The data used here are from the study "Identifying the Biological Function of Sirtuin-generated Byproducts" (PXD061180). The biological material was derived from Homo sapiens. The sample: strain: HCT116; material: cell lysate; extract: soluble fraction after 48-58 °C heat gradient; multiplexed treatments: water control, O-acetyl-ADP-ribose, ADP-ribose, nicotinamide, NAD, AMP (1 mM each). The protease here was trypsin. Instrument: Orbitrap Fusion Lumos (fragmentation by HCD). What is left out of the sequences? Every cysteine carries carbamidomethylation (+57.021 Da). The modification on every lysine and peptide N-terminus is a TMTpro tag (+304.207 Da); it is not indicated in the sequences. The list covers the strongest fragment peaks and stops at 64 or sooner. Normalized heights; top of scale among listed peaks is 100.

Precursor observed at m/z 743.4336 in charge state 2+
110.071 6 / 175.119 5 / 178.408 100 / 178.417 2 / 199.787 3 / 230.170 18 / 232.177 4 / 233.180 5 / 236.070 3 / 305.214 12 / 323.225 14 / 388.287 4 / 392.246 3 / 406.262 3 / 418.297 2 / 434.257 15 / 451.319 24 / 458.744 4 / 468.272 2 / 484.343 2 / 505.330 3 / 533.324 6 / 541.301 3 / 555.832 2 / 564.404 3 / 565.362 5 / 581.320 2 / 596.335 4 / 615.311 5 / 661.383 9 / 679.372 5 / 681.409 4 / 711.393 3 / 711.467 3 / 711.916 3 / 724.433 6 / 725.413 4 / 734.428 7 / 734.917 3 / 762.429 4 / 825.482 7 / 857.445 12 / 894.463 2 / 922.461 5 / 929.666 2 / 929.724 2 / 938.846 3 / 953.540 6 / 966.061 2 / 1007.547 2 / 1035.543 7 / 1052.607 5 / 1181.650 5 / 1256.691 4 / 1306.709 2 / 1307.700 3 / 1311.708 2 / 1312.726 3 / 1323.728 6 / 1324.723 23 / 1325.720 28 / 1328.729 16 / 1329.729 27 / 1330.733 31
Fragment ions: y1+ = 451.319 | b1+ = 434.257 | tag ion = 305.214 | b3+ = 661.383 | b6+ = 1035.543 | precursor-H2O++ = 734.428 | y4+ = 825.482 | y5+ = 953.540 | y3+ = 724.433 | b2+ = 533.324 | y6+ = 1052.607 | b5+ = 922.461 | b4+ = 762.429 | y2+ = 564.404 | a2+ = 505.330 | precursor-NH3++ = 734.917 | a1+ = 406.262 | a5+ = 894.463 | a6+ = 1007.547 | y5-H2O++ = 468.272
Ranked matches:
1) EVQTCLK (0.99)
Mods: only the fixed ones
Formula: C52[13C]14H114N12[15N]4O19S
Monoisotopic mass: 1484.8518 Da
Share of listed intensity explained: 25%
Cleavages seen: 6 of 6
Protein: TIMELESS-interacting protein (TIPIN, Q9BVW5)
Location: 135-141
Taxon: Homo sapiens
Measured neutral mass: 1484.853 Da
Stretches of unproven order: none